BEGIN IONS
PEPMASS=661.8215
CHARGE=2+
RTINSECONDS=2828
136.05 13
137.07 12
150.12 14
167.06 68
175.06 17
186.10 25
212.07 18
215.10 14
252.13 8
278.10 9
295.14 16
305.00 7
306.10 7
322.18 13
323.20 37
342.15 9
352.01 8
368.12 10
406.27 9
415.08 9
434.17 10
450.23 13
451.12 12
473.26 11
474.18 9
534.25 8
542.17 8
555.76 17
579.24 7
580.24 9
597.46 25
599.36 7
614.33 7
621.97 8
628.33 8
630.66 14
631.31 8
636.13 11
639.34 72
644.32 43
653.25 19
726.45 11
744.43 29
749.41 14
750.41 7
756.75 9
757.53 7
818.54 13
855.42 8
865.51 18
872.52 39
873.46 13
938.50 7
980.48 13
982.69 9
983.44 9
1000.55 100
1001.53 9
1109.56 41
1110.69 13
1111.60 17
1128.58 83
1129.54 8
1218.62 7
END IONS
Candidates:
* [+57.0215]-HQQQFFQFR (tentative)
* H[+57.0215]QQQFFQFR (doubtful)
The fragments leave the site open.
Protein: Beta-galactosidase (lacZ, P00722)
Position in protein: 623-631
Neutral mass: 1321.628 Da
What each peak is under the best match:
mz,ion
167.06,a1
175.06,y1
295.14,a2
322.18,y2
323.20,b2
434.17,b3-NH3
450.23,y3
579.24,b4
597.46,y4
726.45,b5
744.43,y5
855.42,b6-H2O or y6-NH3
872.52,y6
983.44,b7-H2O
1000.55,y7
1111.60,y8-NH3
1128.58,y8
1129.54,y8 isotope

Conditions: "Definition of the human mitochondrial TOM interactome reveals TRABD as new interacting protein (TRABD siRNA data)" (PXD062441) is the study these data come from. In terms of species, the sample is from Homo sapiens. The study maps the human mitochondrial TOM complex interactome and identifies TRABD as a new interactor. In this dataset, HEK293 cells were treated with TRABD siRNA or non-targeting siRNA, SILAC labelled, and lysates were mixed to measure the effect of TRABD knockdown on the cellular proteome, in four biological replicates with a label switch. Conditions of this sample: strain: HEK293 Flp-In T-REx; material: whole cell lysate; medium: SILAC DMEM high glucose with 10% dialyzed FBS; time: 72 h after siRNA transfection; silac mix: TRABD siRNA versus non-targeting siRNA. For digestion, trypsin was used. The mass spectrometer used was Orbitrap Ascend, with HCD as the fragmentation method. The fragment scans are low resolution (about ±0.5 m/z).